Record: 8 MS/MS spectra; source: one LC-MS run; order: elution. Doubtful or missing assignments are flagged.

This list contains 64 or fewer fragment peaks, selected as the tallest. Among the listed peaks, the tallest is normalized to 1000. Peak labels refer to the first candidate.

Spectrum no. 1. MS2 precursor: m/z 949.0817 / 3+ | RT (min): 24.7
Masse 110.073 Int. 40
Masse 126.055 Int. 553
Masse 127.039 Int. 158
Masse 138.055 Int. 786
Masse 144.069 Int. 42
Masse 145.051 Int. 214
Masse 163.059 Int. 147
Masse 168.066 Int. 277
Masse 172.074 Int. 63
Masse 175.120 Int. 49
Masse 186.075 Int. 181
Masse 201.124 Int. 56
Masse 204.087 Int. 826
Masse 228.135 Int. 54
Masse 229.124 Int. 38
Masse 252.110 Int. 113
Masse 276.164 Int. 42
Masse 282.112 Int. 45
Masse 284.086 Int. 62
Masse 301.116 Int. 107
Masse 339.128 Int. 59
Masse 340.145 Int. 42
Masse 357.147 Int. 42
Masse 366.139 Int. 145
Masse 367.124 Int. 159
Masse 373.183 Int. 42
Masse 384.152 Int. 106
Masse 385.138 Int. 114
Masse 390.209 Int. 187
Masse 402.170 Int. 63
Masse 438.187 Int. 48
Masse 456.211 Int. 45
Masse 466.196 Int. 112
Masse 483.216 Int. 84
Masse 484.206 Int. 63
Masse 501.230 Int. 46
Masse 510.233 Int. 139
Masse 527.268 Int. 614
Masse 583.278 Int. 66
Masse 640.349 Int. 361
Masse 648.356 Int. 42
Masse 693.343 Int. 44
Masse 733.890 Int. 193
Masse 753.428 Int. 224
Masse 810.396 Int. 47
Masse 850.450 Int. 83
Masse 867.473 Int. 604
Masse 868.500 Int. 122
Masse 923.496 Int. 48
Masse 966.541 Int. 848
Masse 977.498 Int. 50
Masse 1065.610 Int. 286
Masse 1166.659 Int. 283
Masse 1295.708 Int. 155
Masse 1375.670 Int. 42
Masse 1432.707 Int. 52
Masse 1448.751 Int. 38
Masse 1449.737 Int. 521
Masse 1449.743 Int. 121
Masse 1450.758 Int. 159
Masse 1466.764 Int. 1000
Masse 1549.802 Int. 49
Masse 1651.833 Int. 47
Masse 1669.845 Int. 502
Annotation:
110.073  imm. H
138.055  HexNAc fragment
168.066  HexNAc-2H2O
172.074  b2
175.120  y1
186.075  HexNAc-H2O
201.124  internal TV
204.087  HexNAc
228.135  internal NL
252.110  internal HN
276.164  y2
284.086  b3-NH3
301.116  b3
366.139  HexHexNAc
373.183  y3-NH3
384.152  b4-H2O
385.138  b4-NH3
390.209  y3
483.216  b5-H2O
484.206  b5-NH3
501.230  b5
510.233  y4-NH3
527.268  y4
583.278  b6-NH3
640.349  y5
648.356  y11++
733.890  Y0++
753.428  y6
810.396  b8-NH3
850.450  y7-NH3
867.473  y7
923.496  b9-NH3
966.541  y8
1065.610  y9
1166.659  y10
1295.708  y11
1466.764  Y0
1669.845  Y1
First choice: GN[+1378.4757]ETVVNLIHNTR
Conf.: fairly confident, 90%
Other contenders: none
Stretches of unproven order: G1-N2

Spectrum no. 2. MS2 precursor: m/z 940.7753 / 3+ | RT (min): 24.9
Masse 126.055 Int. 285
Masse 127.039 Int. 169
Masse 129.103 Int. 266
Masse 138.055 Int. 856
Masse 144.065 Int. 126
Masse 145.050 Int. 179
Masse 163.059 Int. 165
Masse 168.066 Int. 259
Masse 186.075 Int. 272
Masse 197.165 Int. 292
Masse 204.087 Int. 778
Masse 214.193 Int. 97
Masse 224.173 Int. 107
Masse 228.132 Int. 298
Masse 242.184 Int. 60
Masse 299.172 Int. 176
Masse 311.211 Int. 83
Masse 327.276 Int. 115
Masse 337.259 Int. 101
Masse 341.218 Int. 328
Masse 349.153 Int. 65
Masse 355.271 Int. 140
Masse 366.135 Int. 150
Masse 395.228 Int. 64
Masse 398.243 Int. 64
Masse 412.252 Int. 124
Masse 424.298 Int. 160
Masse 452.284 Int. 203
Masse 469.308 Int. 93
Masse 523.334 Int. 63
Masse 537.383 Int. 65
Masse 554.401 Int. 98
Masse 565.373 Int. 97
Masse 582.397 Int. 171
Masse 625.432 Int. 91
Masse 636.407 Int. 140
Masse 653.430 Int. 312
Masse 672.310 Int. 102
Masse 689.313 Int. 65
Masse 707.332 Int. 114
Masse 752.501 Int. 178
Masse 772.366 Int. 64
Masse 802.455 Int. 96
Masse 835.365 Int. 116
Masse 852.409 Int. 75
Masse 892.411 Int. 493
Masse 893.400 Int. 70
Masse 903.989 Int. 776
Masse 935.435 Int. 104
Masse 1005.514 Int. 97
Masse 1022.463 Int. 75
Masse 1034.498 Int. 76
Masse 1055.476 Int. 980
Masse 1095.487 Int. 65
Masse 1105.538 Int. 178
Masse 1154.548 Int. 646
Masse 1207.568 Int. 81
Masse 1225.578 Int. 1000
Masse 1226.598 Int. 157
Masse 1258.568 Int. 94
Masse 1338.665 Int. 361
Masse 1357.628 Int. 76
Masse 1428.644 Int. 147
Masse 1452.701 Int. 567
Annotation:
138.055  HexNAc fragment
144.065  HexNAc fragment
168.066  HexNAc-2H2O
186.075  HexNAc-H2O
204.087  HexNAc
214.193  a2
224.173  b2-H2O
242.184  b2
299.172  internal NLA
327.276  a3
337.259  b3-H2O
341.218  internal IIN
349.153  internal YGQ
355.271  b3
366.135  HexHexNAc
412.252  internal INLA
452.284  b4-NH3
469.308  b4
554.401  a5
565.373  b5-NH3
582.397  b5
636.407  b6-NH3
653.430  b6
672.310  y6-NH3
752.501  b7
802.455  Y0++
835.365  y7-NH3
852.409  y7
903.989  Y1++
1005.514  Y2++
First choice: KIINLAVYGQSQN[+1216.4229]R
Conf.: fairly confident, 90%
Other contenders: none
Protein match: Carboxypeptidase Q (CPQ, G1T7A8)
Stretches of unproven order: K1-I2, Y8-R14

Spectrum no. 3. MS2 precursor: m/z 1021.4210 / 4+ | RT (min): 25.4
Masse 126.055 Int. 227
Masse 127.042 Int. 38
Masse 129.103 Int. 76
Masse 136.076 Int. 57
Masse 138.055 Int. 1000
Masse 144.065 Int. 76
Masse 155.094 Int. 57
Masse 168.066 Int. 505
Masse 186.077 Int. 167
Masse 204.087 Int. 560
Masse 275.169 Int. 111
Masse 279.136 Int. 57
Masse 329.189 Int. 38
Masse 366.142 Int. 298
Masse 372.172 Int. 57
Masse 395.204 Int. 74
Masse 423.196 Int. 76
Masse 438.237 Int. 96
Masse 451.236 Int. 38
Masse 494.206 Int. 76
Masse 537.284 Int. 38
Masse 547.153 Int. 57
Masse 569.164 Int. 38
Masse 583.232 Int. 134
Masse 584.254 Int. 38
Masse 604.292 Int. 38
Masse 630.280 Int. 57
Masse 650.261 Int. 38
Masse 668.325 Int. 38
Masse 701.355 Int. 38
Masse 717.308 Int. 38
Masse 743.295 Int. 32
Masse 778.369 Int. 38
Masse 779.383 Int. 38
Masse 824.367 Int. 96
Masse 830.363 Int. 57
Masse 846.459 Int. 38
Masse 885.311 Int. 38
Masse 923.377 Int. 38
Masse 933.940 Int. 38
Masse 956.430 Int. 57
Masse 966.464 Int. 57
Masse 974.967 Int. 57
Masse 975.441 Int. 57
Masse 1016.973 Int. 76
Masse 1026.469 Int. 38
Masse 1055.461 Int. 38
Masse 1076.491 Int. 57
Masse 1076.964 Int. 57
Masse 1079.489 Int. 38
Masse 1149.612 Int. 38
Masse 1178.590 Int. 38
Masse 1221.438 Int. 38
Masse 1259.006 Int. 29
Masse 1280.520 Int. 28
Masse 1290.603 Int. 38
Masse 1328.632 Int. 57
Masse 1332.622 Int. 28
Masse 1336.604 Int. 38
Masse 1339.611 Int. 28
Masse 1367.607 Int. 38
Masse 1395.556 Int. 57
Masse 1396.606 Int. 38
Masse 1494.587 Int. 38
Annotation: -
First choice: unassigned

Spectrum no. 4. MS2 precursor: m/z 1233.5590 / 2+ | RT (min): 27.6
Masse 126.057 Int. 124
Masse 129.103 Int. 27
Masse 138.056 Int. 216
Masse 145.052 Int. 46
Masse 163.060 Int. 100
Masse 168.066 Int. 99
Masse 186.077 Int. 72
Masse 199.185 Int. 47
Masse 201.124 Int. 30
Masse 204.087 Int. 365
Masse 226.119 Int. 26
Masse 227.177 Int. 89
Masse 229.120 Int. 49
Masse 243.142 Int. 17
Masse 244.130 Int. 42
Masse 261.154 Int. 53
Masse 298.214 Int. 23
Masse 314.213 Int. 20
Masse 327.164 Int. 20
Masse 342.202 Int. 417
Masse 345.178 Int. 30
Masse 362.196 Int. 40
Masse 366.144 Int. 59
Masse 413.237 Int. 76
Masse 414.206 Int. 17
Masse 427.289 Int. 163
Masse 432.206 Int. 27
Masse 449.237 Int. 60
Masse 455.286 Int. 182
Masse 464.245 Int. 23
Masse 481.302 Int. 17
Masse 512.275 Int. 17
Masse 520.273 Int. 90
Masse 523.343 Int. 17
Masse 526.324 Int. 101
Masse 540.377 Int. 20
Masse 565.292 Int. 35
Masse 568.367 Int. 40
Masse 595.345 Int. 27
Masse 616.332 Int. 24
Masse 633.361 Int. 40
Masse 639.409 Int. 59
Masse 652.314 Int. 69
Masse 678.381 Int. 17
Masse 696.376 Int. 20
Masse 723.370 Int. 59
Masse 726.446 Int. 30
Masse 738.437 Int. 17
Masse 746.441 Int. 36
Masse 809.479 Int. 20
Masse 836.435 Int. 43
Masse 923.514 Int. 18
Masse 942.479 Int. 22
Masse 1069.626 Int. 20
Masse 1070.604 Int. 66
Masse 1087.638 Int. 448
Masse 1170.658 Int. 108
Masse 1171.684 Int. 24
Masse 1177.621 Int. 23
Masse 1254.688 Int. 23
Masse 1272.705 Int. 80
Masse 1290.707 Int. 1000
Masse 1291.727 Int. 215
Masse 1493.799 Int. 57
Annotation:
129.103  y1-H2O
138.056  HexNAc fragment
168.066  HexNAc-2H2O
186.077  HexNAc-H2O
201.124  internal LD-CO
204.087  HexNAc
227.177  b2
229.120  internal LD
244.130  y2-NH3
261.154  y2
298.214  internal IIA
314.213  a3
342.202  b3
345.178  y3-NH3
362.196  y3
366.144  HexHexNAc
413.237  internal DIIA
427.289  a4
432.206  y4-NH3
449.237  y4
455.286  b4
520.273  y5
540.377  a5
568.367  b5
616.332  y6-NH3
633.361  y6
639.409  b6
726.446  b7
746.441  y7
809.479  b8-H2O
923.514  b9-H2O
1087.638  Y0
1290.707  Y1
1493.799  Y2
First choice: LLDIIASTN[+1378.4757]K
Conf.: fairly confident, 90%
Other contenders: none
Protein match: Beta-hexosaminidase (HEXB, G1SNQ8)
Stretches of unproven order: N9-K10

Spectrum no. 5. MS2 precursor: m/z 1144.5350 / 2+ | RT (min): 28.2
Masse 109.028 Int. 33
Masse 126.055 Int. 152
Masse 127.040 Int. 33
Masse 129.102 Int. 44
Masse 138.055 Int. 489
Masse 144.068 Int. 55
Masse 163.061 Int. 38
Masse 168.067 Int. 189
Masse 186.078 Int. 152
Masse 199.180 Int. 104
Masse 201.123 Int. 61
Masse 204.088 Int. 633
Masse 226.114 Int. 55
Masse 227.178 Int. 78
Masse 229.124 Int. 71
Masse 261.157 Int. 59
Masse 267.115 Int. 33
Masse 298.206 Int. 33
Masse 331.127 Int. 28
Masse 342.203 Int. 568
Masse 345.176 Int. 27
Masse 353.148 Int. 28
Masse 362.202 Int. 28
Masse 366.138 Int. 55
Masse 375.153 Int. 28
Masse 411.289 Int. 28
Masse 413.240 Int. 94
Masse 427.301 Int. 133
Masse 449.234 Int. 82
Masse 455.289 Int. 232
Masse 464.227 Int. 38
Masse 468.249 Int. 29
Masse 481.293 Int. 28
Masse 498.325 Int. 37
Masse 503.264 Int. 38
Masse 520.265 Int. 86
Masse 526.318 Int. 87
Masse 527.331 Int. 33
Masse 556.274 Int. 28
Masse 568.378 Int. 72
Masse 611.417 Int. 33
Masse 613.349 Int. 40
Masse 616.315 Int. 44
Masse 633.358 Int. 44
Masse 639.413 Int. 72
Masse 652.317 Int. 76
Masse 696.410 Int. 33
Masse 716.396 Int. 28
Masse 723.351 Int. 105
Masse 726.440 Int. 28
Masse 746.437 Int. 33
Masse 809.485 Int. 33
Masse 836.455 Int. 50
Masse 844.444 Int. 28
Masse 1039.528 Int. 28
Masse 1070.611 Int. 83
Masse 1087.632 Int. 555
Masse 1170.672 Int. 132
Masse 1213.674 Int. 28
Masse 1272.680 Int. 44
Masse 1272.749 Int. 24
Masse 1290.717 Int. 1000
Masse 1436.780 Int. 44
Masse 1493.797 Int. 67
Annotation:
129.102  y1-H2O
138.055  HexNAc fragment
144.068  HexNAc fragment
168.067  HexNAc-2H2O
186.078  HexNAc-H2O
199.180  a2
204.088  HexNAc
227.178  b2
261.157  y2
342.203  b3
345.176  y3-NH3
362.202  y3
366.138  HexHexNAc
413.240  internal DIIA
449.234  y4
455.289  b4
520.265  y5
568.378  b5
611.417  a6
633.358  y6
639.413  b6
726.440  b7
746.437  y7
809.485  b8-H2O
844.444  y8-NH3
1087.632  Y0
1290.717  Y1
1436.780  Y1+Fuc
1493.797  Y2
First choice: LLDIIASTN[+1200.4280]K
Conf.: fairly confident, 90%
Other contenders: none
Protein match: Beta-hexosaminidase (HEXB, G1SNQ8)
Stretches of unproven order: N9-K10

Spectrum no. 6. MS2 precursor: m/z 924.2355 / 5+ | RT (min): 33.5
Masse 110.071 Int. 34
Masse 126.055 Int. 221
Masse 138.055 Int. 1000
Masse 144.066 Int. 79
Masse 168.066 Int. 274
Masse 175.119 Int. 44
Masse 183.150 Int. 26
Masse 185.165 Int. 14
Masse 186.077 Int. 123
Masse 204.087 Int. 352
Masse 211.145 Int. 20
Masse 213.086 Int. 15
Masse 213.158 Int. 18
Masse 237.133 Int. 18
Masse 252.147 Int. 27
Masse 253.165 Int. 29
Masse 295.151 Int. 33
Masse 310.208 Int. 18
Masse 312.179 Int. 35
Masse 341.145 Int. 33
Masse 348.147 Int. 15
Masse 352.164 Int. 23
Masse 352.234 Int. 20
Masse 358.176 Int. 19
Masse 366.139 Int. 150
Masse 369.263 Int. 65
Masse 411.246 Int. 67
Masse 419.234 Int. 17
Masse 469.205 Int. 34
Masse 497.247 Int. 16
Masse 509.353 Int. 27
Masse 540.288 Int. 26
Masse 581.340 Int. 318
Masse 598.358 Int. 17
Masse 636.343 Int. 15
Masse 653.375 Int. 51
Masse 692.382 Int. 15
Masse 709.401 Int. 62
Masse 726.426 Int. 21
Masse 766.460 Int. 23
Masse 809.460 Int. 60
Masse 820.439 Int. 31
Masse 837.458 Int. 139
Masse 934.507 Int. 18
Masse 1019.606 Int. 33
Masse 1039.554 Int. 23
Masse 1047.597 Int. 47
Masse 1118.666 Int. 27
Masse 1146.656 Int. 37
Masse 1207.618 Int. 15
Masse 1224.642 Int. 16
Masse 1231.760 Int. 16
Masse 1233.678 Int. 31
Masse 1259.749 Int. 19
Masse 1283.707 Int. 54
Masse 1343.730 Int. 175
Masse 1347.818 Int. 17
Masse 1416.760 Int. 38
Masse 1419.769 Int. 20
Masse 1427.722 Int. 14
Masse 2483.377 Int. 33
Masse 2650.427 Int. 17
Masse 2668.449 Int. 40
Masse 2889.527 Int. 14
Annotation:
110.071  imm. H
138.055  HexNAc fragment
144.066  HexNAc fragment
168.066  HexNAc-2H2O
175.119  y1
183.150  internal PI-CO
185.165  a2
186.077  HexNAc-H2O
204.087  HexNAc
211.145  internal PI
213.086  internal PD
213.158  b2
237.133  internal VH
295.151  y2-NH3
312.179  y2
341.145  internal PDQ
352.234  b3-NH3
366.139  HexHexNAc
369.263  b3
411.246  y3
419.234  b7++
469.205  internal PDQQ
497.247  internal RPDQ
540.288  y4
581.340  b5
636.343  y5-NH3
653.375  y5
692.382  b6-NH3
709.401  b6
766.460  y6
809.460  a7
820.439  b7-NH3
837.458  b7
934.507  b8
1019.606  a9
1039.554  y9
1047.597  b9
1118.666  a10
1146.656  b10
1207.618  y11-NH3
1224.642  y11
1231.760  a11
1259.749  b11
1343.730  Y1++
1416.760  Y1+Fuc++
1419.769  y13-NH3
2483.377  Y0
2889.527  Y2
First choice: VLRPDQQPIVLAN[+2133.7717]DSAILEVHR
Conf.: fairly confident, 90%
Other contenders: none
Protein match: Sperm acrosome associated 1 (SPACA1, G1T4H1)
Stretches of unproven order: V1-L2, P4-D5, A12-N13, D14-A16

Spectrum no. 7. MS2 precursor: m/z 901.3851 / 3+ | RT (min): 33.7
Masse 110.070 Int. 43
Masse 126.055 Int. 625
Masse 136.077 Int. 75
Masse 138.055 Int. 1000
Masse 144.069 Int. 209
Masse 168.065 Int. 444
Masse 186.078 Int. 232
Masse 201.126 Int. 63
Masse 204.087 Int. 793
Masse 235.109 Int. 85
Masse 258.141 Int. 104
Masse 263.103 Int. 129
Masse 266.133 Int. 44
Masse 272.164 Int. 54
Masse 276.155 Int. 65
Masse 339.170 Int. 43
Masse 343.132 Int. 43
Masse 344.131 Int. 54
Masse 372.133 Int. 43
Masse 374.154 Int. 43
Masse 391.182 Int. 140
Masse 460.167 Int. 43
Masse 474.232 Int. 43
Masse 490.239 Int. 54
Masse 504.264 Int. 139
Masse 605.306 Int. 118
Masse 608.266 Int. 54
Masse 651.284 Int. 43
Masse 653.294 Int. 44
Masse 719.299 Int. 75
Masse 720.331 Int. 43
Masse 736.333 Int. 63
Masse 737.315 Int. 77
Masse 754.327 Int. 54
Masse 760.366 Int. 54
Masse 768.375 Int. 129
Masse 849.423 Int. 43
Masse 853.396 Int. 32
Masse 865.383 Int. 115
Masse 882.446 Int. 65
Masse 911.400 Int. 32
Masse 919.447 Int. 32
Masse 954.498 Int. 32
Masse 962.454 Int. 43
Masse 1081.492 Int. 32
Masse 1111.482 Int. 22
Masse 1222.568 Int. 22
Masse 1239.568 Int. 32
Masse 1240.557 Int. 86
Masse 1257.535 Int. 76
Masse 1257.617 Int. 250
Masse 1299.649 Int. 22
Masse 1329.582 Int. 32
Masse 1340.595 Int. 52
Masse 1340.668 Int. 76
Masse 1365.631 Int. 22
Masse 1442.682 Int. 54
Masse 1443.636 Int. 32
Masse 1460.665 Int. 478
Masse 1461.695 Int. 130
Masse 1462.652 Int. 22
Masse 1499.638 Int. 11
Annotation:
136.077  imm. Y
138.055  HexNAc fragment
168.065  HexNAc-2H2O
186.078  HexNAc-H2O
204.087  HexNAc
235.109  a2
258.141  y2-H2O
263.103  b2
276.155  y2
374.154  y3-NH3
391.182  y3
504.264  y4
605.306  y5
653.294  b5
736.333  b6-H2O
737.315  b6-NH3
754.327  b6
768.375  y6
849.423  b7-H2O
865.383  y7-NH3
1111.482  b9
1257.617  Y0
1460.665  Y1
First choice: DFLNYTLDEK carrying about 1445 Da of N-glycan of unsettled composition
Conf.: fairly confident, 90%
Other contenders: none

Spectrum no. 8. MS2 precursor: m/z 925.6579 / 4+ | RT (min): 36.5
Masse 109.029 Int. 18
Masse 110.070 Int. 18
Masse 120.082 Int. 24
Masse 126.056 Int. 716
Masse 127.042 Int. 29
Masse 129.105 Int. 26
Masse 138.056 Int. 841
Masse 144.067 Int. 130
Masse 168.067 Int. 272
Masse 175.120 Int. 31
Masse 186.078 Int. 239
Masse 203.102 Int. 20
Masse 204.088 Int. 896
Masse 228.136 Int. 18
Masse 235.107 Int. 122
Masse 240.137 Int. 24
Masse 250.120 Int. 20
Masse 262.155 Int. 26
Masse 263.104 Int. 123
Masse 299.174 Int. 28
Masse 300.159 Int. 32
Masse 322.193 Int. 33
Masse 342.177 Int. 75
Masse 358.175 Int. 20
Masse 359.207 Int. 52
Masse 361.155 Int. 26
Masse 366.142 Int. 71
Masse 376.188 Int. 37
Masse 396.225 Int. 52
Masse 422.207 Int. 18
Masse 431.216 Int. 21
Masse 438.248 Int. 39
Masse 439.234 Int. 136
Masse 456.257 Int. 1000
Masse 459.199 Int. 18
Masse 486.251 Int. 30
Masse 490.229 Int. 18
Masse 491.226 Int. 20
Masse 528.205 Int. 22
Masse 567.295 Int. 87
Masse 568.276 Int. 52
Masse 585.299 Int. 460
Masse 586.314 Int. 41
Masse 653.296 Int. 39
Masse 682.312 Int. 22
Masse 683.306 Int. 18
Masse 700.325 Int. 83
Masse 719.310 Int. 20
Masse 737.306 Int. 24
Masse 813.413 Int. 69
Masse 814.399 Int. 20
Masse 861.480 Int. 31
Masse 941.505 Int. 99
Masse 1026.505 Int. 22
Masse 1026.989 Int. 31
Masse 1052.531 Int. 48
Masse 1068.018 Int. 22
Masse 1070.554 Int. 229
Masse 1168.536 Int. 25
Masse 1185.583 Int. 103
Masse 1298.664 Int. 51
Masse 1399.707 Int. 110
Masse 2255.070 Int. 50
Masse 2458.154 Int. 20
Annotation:
120.082  imm. F
138.056  HexNAc fragment
144.067  HexNAc fragment
168.067  HexNAc-2H2O
175.120  y1
186.078  HexNAc-H2O
204.088  HexNAc
228.136  internal LN
235.107  a2
262.155  y2
263.104  b2
342.177  y3-NH3
358.175  b3-H2O
359.207  y3
366.142  HexHexNAc
376.188  b3
438.248  y4-H2O
439.234  y4-NH3
456.257  y4
490.229  b4
567.295  y5-H2O
568.276  y5-NH3
585.299  y5
653.296  b5
682.312  y6-H2O
683.306  y6-NH3
700.325  y6
737.306  b6-NH3
813.413  y7
941.505  y8
1026.505  Y0++
1052.531  y9-H2O
1070.554  y9
1168.536  y10-NH3
1185.583  y10
1298.664  y11
1399.707  y12
2255.070  Y1
2458.154  Y2
First choice: DFLNYTLDEKLDEPPSR with an N-glycan of about 1648 Da, composition not settled
Conf.: fairly confident, 90%
Other contenders: none

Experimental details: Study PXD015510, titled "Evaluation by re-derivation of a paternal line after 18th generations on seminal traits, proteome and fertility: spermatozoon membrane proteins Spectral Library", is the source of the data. The material is from Oryctolagus cuniculus cuniculus. The study asks whether 18 generations of selection for daily growth in a paternal rabbit line changed seminal traits, seminal plasma and sperm proteome, and fertility, comparing two groups re-derived from vitrified embryos. This dataset is the spectral library for spermatozoon membrane proteins, built from a pool of all membrane samples. Sample details: strain: paternal line R; material: spermatozoa. Enzymatic digestion was performed using trypsin. Instrument of acquisition: TripleTOF 5600.